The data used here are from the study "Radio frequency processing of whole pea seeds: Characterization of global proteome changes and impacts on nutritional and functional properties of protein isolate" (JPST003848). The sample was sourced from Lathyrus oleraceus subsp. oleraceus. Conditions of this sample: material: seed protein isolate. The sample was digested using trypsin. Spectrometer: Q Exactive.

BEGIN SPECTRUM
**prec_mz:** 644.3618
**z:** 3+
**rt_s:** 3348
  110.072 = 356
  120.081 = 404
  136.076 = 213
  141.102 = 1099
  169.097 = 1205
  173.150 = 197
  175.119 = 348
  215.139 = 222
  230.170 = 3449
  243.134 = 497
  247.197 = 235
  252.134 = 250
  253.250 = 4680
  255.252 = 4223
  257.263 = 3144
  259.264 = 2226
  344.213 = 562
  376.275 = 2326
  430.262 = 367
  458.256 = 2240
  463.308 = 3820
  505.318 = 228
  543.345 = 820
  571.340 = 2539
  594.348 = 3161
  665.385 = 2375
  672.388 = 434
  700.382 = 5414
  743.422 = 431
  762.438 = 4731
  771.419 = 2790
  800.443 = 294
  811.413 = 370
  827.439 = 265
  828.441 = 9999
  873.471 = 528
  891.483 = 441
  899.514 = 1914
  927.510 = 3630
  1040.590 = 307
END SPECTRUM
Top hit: [TMT6plex]-NNLEAGVIEPAMSK[TMT6plex]
Conf.: 0.99
Other candidates: none
Modifications: a TMT 6/10/11-plex tag on the N-terminus and a TMT 6/10/11-plex tag on K14 | Calculated mass: 1930.0599 Da | Mass error: +1.9 ppm | Explained intensity: 77% | Cleavages seen: 13 of 13 | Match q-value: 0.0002 | Taxon: Pisum sativum
What each peak is: 828.441 = b6 | 700.382 = b4 | 762.438 = y5 | 463.308 = y2 | 927.510 = b7 | 230.170 = cleaved tag | 594.348 = y3 | 771.419 = b5 | 571.340 = b3 | 665.385 = y4 | 376.275 = y1 | 458.256 = b2 | 899.514 = a7 | 169.097 = internal PA | 141.102 = internal PA-CO | 543.345 = a3 | 344.213 = b1 | 873.471 = y6-H2O | 243.134 = internal LE | 891.483 = y6 | 672.388 = a4 | 743.422 = a5 | 811.413 = b6-NH3 | 430.262 = a2 | 1040.590 = b8 | 800.443 = a6 | 215.139 = internal LE-CO